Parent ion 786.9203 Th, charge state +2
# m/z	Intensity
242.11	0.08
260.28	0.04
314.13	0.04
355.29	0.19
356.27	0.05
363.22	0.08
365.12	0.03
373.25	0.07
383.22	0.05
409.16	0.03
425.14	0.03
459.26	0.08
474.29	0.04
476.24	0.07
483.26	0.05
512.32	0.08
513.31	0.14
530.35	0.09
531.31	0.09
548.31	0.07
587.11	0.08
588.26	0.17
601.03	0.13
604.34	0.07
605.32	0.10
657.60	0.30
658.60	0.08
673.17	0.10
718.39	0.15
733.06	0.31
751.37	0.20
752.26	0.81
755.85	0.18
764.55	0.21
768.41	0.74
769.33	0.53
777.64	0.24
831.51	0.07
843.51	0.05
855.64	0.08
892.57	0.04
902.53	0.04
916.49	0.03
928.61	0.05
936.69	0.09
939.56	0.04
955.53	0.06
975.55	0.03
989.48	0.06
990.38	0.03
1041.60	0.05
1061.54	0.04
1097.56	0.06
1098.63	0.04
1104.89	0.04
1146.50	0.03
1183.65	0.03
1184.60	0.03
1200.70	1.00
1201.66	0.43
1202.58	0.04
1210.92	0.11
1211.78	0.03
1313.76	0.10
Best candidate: (cam)-TTLPSNALNQLTSR - more likely than not, 70%
Observed mass: 1571.826 Da
Peak labels: b2-H2O+ (242.11) | b2+ (260.28) | b3-H2O+ (355.29) | b3-H2O+ isotope (356.27) | y3+ (363.22) | b3+ (373.25) | y4-NH3+ (459.26) | y4+ (476.24) | y11++ (601.03) | y5+ (604.34) | y12++ (657.60) | y6+ (718.39) | y7+ (831.51) | b8+ (855.64) | y8+ (902.53) | b10+ (1097.56) | b10+ isotope (1098.63) | y11-NH3+ (1183.65) | y11+ (1200.70) | y11+ isotope (1201.66) | b11+ (1210.92) | b11+ isotope (1211.78) | y12+ (1313.76)

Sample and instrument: Organism of origin: Saccharomyces cerevisiae. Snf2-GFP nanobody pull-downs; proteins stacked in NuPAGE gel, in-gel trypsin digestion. Sample details: material: Snf2-GFP affinity purification; extract: GFP nanobody pull-down, in-gel trypsin digest. Proteins were cut into peptides with trypsin. These spectra were measured on Orbitrap Fusion. Expect fragment mass errors of up to 0.5 m/z.